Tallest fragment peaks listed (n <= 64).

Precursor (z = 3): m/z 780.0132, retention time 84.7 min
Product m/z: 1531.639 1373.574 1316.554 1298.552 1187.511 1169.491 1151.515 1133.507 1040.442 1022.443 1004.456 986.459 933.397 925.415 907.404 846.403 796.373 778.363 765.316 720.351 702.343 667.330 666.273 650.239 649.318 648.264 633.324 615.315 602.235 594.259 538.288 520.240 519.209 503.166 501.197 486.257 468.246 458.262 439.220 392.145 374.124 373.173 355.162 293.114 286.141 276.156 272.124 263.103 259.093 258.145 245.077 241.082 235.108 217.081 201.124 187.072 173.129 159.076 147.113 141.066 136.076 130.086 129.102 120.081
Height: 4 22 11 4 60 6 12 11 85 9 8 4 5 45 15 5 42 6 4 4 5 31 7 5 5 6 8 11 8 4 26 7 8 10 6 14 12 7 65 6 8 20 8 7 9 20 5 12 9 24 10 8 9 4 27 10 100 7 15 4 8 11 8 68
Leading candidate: TVGDIFSSGTGEFDEEEVYEK
Match probability: 0.99
Other contenders: none in contention
Monoisotopic mass: 2337.0172 Da
Intensity explained: 92%
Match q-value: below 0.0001
Annotation:
- 173.13: a2
- 1040.44: y8
- 120.08: imm. F
- 439.22: y3
- 1187.51: y9
- 925.42: y7
- 796.37: y6
- 667.33: y5
- 201.12: b2
- 538.29: y4
- 258.15: b3
- 1373.57: y11
- 276.16: y2
- 373.17: b4
- 147.11: y1
- 907.40: y7-H2O
- 486.26: b5
- 263.10: int. FD
- 1151.52: b12
- 468.25: b5-H2O
- 1133.51: b12-H2O
- 130.09: y1-NH3
- 615.32: b6-H2O
- 1316.55: y10
- 245.08: int. DE
- 503.17: int. DEEE
- 187.07: int. GE
- 286.14: int. GDI
- 259.09: int. EE
- 235.11: int. FS
- 355.16: b4-H2O
- 129.10: y1-H2O
- 136.08: imm. Y
- 241.08: int. EE-H2O
- 633.32: b6
- 293.11: int. YE
- 159.08: int. GT
- 458.26: a5
- 392.15: int. EFD
- 1169.49: y9-H2O
- 778.36: y6-H2O
- 702.34: b7-H2O
- 272.12: int. VGD
- 846.40: b9-H2O
- 649.32: y5-H2O
- 720.35: b7
- 141.07: int. GT-H2O
- 1298.55: y10-H2O
- 1531.64: y13
- 594.26: y9^2+
- 217.08: int. DE-CO

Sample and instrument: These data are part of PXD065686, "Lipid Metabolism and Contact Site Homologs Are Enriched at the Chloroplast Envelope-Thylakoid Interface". The sample derives from Lathyrus oleraceus. Conditions of this sample: material: chloroplast membrane fraction; extract: sucrose gradient membrane fraction, in-gel tryptic digest. The proteins were cleaved with trypsin. Instrument used: Orbitrap Eclipse.